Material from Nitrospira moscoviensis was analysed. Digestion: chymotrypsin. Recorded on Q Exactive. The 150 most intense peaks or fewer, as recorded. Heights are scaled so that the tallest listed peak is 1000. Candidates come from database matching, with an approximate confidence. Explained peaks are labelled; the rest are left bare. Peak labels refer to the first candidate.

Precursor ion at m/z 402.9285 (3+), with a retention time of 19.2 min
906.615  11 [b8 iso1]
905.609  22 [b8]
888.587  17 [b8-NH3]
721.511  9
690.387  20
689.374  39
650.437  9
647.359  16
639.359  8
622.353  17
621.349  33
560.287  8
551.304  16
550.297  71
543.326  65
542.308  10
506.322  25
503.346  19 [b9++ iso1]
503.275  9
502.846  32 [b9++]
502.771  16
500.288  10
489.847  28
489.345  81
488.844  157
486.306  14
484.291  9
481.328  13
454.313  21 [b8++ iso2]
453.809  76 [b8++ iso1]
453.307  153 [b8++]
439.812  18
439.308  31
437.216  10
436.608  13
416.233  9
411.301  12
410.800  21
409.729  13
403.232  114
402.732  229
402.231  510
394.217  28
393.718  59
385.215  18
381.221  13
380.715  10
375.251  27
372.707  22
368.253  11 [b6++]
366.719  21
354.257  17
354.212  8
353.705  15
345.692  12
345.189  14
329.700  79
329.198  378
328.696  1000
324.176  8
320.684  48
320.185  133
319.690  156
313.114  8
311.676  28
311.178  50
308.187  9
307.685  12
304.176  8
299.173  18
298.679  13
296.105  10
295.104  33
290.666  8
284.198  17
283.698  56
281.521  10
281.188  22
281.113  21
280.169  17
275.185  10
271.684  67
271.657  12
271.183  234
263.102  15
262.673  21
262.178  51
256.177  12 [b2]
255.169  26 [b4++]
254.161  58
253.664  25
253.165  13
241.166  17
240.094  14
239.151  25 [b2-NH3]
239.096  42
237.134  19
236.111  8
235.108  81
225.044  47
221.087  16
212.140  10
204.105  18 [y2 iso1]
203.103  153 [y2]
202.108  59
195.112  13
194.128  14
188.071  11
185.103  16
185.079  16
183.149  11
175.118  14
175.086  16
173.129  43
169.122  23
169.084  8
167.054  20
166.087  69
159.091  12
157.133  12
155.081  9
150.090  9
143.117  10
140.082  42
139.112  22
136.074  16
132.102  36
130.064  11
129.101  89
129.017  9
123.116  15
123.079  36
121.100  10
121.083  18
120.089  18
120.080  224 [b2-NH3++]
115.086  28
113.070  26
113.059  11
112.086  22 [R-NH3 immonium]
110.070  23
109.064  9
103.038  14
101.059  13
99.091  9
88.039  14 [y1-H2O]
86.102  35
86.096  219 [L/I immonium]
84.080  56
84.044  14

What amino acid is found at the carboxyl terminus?
S, serine.

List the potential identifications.
VRPRIIIGVPS, 0.98

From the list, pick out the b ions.
b2, b4, b6, b8 and b9.

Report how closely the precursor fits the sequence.
The deviation from the calculated m/z of 402.9276 is +2.4 ppm.